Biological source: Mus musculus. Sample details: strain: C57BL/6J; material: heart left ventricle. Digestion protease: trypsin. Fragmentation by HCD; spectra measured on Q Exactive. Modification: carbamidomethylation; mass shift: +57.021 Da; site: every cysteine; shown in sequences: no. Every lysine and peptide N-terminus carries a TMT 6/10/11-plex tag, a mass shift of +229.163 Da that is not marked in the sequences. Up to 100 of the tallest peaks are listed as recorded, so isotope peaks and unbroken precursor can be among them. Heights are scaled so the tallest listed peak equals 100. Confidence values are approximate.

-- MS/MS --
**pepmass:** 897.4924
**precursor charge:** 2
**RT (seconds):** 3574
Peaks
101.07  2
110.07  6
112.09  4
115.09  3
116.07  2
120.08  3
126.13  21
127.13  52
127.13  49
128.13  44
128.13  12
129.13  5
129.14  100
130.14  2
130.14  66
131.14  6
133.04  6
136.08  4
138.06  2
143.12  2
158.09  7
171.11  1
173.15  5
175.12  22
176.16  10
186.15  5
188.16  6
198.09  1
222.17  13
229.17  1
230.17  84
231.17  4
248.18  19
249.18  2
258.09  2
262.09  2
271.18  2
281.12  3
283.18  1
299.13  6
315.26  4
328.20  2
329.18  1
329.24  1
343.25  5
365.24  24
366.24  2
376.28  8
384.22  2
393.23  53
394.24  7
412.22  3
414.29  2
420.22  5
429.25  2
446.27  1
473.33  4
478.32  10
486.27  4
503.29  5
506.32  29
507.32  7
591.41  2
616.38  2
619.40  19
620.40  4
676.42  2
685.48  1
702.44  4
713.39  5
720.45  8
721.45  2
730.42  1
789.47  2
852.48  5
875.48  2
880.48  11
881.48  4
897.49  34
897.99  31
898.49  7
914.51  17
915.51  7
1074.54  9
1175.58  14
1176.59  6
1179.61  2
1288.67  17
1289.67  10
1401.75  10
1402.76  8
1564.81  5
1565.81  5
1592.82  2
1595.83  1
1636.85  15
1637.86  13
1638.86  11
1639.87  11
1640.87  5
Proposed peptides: {"YILTCPSNLGTGLR": "firm"}
Monoisotopic mass: 1792.9708 Da | Explained intensity: 83% | Bond coverage: 10 of 13 | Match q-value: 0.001 | Specificity: one end was not made by the enzyme
Labelled peaks: y1 at 175.12 | y4 at 446.27 | y5 at 503.29 | y6 at 616.38 | y7 at 730.42 | y9 at 914.51 | y10 at 1074.54 | y11 at 1175.58 | y12 at 1288.67 | y13 at 1401.75 | b1 at 393.23 | b2 at 506.32 | b3 at 619.40 | b4 at 720.45 | b5 at 880.48 | y1-NH3 at 158.09 | y2-NH3 at 271.18 | y3-NH3 at 328.20 | y4-NH3 at 429.25 | y5-NH3 at 486.27 | y7-NH3 at 713.39 | b4-H2O at 702.44 | a1 at 365.24 | a2 at 478.32 | a3 at 591.41 | a5 at 852.48 | precursor++ at 897.49 | internal LG-CO at 143.12 | internal LG at 171.11 | internal CP at 258.09 | internal TC at 262.09 | internal PSN-H2O at 281.12 | internal PSN at 299.13 | internal LGTG at 329.18 | internal PSNL at 412.22 | immonium R-NH3 at 112.09 | immonium C(cam) at 133.04 | immonium Y at 136.08 | whole tag at 230.17 | reporter at 126.13 | reporter at 127.13 | reporter at 127.13 | reporter at 128.13 | reporter at 128.13 | reporter at 129.13 | reporter at 129.14 | reporter at 130.14 | reporter at 130.14 | reporter at 131.14 | whole tag 13C at 231.17 | a1 13C at 366.24 | b1 13C at 394.24 | b2 13C at 507.32 | b3 13C at 620.40 | b4 13C at 721.45 | b5 13C at 881.48 | precursor++ 13C at 897.99 | precursor++ 13C2 at 898.49 | y9 13C at 915.51 | y11 13C at 1176.59 | y12 13C at 1289.67 | y13 13C at 1402.76